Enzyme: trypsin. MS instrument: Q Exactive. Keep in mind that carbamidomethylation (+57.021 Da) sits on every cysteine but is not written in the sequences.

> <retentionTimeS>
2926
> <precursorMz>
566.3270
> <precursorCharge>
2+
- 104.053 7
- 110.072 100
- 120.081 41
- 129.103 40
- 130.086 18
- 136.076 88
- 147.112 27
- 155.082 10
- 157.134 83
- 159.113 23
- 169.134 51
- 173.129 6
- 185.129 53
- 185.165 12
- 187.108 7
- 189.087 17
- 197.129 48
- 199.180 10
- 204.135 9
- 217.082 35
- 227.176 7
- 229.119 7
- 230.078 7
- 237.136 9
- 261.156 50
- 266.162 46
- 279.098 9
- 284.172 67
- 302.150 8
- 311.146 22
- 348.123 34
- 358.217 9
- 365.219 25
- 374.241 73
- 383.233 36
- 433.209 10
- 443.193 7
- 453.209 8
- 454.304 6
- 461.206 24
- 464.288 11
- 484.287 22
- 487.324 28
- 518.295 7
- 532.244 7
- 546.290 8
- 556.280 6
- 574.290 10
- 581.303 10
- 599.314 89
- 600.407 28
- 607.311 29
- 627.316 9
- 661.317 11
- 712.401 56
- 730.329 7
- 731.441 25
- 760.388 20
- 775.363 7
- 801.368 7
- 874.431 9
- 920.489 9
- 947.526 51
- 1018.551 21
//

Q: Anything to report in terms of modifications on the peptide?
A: Negative.

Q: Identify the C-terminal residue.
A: It is lysine (K).

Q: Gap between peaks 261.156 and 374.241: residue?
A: Spacing 113.085 -> leucine or isoleucine (L/I), residue mass 113.084.

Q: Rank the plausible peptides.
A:
* LASEMLILGGK (prob. 99%)

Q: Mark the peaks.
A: a2 157.134 | y4 374.241 | b2 185.129 | y9 947.526 | y3 261.156 | y1-H2O 129.103 | int SEM 348.123 | y6 600.407 | y5 487.324 | y1 147.112 | y7 731.441 | int SEML 461.206 | y10 1018.551 | y1-NH3 130.086 | int MLI 358.217 | b6-H2O 627.316 | y2 204.135 | Imm-M 104.053 | y2-NH3 187.108 | b5 532.244
Looks chimeric with: VPVSVYDNLIDTVHK/3 at m/z 566.98, with b2 197.129 | y2 284.172 | y4 484.287 | y5 599.314 | y6 712.401 | b7 760.388 | b8 874.431